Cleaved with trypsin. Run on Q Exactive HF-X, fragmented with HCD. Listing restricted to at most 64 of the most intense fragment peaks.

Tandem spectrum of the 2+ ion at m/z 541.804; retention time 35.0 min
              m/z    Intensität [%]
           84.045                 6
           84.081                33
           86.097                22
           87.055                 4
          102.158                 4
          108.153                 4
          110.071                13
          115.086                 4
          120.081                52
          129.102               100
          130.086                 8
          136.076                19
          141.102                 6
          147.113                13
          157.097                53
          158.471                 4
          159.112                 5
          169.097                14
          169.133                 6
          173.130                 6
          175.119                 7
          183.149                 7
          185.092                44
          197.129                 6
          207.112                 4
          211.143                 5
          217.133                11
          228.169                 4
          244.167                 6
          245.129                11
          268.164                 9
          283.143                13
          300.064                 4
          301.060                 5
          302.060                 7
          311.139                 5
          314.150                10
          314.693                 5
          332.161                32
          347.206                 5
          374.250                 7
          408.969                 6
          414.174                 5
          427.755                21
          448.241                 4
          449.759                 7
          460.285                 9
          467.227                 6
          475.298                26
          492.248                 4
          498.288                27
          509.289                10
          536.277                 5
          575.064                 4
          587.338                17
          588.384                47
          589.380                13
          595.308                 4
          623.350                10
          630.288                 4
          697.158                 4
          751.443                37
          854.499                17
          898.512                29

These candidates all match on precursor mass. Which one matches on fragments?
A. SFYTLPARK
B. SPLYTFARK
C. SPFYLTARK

C fits best. Matched ions (b and y): 3 for A, 6 for B and 10 for C.

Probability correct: 0.99
Fragment matches:
immonium K-NH3	84.081
immonium L/I	86.097
immonium F	120.081
y1-H2O	129.102
y1-NH3	130.086
immonium Y	136.076
y1	147.113
a2	157.097
b2	185.092
internal PF-CO	217.133
internal PF	245.129
internal FY-CO	283.143
internal FY	311.139
b3-H2O	314.150
b3	332.161
y3	374.250
y7^2	449.759
y4	475.298
y8^2	498.288
y5	588.384
y6	751.443
y7	898.512